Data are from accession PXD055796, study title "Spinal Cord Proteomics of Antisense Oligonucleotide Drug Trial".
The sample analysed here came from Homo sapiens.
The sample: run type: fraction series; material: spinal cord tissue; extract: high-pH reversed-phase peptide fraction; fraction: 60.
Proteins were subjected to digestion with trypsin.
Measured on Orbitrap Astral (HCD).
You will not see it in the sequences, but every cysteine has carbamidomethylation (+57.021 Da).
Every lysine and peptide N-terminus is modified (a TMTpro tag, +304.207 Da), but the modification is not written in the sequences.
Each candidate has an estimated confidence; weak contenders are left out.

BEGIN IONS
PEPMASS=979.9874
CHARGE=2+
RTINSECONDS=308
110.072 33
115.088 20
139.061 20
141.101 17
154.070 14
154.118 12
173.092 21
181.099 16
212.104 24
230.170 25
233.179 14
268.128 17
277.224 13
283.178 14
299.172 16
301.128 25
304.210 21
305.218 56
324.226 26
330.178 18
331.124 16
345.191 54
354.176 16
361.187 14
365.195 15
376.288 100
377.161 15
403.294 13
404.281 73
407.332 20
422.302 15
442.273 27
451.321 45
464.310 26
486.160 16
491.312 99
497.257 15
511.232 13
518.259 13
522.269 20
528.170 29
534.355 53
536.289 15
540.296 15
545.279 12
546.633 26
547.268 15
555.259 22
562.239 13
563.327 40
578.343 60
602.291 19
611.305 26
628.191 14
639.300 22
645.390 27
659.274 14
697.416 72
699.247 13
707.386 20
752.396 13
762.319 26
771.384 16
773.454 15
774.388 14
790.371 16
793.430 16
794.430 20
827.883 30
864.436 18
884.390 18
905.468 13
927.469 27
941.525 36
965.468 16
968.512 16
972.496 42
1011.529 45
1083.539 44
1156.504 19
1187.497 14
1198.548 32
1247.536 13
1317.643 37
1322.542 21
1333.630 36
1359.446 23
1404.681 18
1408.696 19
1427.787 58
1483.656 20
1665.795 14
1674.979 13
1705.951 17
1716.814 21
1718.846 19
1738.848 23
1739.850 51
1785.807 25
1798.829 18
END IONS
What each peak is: 451.321 is y1+ +K; 404.281 is b1+ +V; 491.312 is b2+ +S; 578.343 is b3+ +S; 707.386 is b4+ +E; 1198.548 is b8+; 534.355 is y2-CH4SO+; 697.416 is y3-CH4SO+; 927.469 is y5-CH4SO+; 376.288 is a1+
What it could be:
  VSSENFDDYM(ox)K	secure, 99%
PTMs: oxidation on M10 | Intensity explained: 23% | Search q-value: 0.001 | Neutral mass: 1957.960 Da | Cleavage: one end was not made by the enzyme | Residues whose order the peaks leave open: N5-D8, Y9-M10